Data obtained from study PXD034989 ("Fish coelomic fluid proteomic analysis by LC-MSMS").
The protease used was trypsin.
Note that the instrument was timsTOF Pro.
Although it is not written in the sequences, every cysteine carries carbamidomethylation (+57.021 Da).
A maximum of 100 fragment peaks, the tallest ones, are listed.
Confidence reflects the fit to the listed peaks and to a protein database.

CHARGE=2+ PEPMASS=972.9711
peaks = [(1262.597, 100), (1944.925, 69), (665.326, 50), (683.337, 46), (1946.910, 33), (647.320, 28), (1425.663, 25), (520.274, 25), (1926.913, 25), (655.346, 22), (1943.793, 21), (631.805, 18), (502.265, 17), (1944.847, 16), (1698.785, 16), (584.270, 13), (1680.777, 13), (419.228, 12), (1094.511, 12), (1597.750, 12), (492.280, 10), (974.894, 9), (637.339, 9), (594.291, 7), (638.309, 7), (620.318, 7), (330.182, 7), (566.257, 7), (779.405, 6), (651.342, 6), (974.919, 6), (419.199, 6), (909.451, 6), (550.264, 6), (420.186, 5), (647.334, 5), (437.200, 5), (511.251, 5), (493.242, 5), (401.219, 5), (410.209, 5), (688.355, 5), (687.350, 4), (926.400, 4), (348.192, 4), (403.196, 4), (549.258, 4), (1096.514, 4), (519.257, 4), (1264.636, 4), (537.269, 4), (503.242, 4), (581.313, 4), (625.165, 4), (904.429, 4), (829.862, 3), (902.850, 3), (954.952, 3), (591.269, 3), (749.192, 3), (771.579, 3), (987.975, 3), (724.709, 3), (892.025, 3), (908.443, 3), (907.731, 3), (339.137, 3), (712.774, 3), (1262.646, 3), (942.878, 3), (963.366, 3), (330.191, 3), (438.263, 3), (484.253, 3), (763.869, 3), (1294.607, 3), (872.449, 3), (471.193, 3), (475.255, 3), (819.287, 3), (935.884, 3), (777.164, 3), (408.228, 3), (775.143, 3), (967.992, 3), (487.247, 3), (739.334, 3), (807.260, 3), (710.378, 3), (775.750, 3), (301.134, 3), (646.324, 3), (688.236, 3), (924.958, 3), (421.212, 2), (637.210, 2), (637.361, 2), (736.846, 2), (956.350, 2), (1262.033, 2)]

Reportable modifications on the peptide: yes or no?
Negative.

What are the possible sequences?
FVTATYPAGEEQAEYIR
Chance of being right: 99%

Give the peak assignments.
m/z 1262.597: y11+
m/z 1944.925: p+
m/z 665.326: b6-H2O+
m/z 683.337: b6+
m/z 1425.663: y12+
m/z 520.274: b5+
m/z 655.346: a6+
m/z 631.805: y11++
m/z 502.265: b5-H2O+
m/z 1698.785: y15+
m/z 1680.777: y15-H2O+
m/z 419.228: b4+
m/z 1094.511: y9+
m/z 1597.750: y14+
m/z 492.280: a5+
m/z 330.182: b3-H2O+
m/z 779.405: y6+
m/z 651.342: y5+
m/z 437.200: int TATY
m/z 401.219: b4-H2O+
m/z 348.192: b3+
m/z 519.257: y8++
m/z 908.443: b9+
m/z 763.869: y13++
m/z 1294.607: b12+

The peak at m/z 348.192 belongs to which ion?
The ion observed at m/z 348.192 is b3+. It represents the first 3 residues (FVT), charge 1+.

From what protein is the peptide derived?
Programmed cell death 6-interacting protein isoform X1 (LOC106593672, A0ABM3CWN0, Salmo salar), residues 24 to 40 (shared; other genes: 1).

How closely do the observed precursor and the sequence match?
m/z calculated: 972.9705. Resulting error: +0.6 ppm.

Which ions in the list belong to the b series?
b3, b4, b5, b6, b9 and b12.